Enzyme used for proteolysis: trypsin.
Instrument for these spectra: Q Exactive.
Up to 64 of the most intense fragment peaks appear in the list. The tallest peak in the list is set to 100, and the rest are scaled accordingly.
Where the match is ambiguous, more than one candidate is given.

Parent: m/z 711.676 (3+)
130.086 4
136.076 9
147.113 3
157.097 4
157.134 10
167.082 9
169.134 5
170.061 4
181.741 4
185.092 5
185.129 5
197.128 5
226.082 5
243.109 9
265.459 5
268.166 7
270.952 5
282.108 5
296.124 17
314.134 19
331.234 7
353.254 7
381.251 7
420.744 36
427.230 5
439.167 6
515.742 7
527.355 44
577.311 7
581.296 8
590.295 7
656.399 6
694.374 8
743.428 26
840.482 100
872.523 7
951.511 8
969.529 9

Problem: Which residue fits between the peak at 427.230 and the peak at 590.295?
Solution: Difference 163.065, in line with tyrosine (Y) (residue mass 163.063).

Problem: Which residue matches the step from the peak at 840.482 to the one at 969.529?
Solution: Gap: 129.047 | Match: glutamate (E) | Residue mass: 129.043

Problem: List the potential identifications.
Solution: ALNQYGMSDPSEPSEPVALK (almost certain)

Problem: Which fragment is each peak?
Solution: 147.113 is y1, 331.234 is y3, 527.355 is y5, 656.399 is y6, 743.428 is y7, 840.482 is y8, 420.744 is y8^2, 969.529 is y9, 577.311 is y11^2, 185.129 is b2, 427.230 is b4, 590.295 is b5, 130.086 is y1-17, 951.511 is y9-18, 157.134 is a2, 157.097 is int. PS-28, 167.082 is int. PS-18, 169.134 is int. PV-28, 185.092 is int. PS, 197.128 is int. PV, 243.109 is int. NQ, 268.166 is int. PVA, 296.124 is int. PSE-18, 314.134 is int. PSE, 381.251 is int. PVAL, 439.167 is int. YGMS, 581.296 is int. PSEPVA, 136.076 is imm(Y)

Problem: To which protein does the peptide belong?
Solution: Myomesin-3 (Myom3, A2ABU4), residues 578 to 597.

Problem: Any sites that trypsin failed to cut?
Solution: There are none.

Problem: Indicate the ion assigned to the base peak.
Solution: The annotation at m/z 840.482 is y8, which stands for the last 8 residues (PSEPVALK), charge 1+.